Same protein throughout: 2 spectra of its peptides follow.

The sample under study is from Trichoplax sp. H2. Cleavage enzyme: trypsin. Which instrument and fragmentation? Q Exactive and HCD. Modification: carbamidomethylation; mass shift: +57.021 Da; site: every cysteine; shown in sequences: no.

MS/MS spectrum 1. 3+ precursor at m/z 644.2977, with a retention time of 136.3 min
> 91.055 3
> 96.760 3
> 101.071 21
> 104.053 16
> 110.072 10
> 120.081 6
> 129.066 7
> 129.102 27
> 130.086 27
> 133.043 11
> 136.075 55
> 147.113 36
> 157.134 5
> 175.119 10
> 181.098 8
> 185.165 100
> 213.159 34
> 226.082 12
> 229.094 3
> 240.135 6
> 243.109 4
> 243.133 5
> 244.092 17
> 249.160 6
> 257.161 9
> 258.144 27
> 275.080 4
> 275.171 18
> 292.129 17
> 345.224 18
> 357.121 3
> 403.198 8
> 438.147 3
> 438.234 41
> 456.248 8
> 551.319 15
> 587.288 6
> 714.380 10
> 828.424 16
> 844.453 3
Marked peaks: 147.113: y1, 275.171: y2, 438.234: y3, 551.319: y4, 714.380: y5, 828.424: y6, 213.159: b2, 456.248: b4, 587.288: b5, 129.102: y1-H2O, 130.086: y1-NH3, 257.161: y2-H2O, 258.144: y2-NH3, 185.165: a2, 226.082: int. EN-H2O, 229.094: int. NN, 243.109: int. QN, 243.133: int. IE, 244.092: int. EN, 275.080: int. NC, 292.129: int. YQ, 438.147: int. CNY, 101.071: imm Q, 104.053: imm M, 133.043: imm C(cam), 136.075: imm Y
Interpretation: VIENMQNNCNYIYQK
Reliability: confident

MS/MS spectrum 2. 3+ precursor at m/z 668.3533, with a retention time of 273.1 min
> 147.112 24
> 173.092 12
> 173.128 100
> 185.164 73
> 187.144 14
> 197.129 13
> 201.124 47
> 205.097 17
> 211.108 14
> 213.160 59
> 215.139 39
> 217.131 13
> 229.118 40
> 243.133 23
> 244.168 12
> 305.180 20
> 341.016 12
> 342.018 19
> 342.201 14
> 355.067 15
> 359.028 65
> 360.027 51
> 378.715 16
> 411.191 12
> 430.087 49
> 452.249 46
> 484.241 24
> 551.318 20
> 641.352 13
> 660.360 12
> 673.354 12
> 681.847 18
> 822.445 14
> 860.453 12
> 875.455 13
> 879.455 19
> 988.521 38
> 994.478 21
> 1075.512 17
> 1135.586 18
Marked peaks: 147.112: y1, 305.180: y3, 452.249: y4, 551.318: y5, 879.455: y9, 994.478: y10, 681.847: y14 2+, 213.160: b2, 342.201: b3, 641.352: b6, 185.164: a2, 484.241: int. PGTLD
Interpretation: IVEVEAPGTLDGGDVVFTGK
Reliability: probable

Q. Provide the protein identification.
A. Uncharacterized protein (TRIADDRAFT_21132, B3RNY6, Trichoplax adhaerens).

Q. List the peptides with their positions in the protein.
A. IVEVEAPGTLDGGDVVFTGK (112-131), VIENMQNNCNYIYQK (192-206).

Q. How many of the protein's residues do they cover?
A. 35 of 268 residues, which is 13%.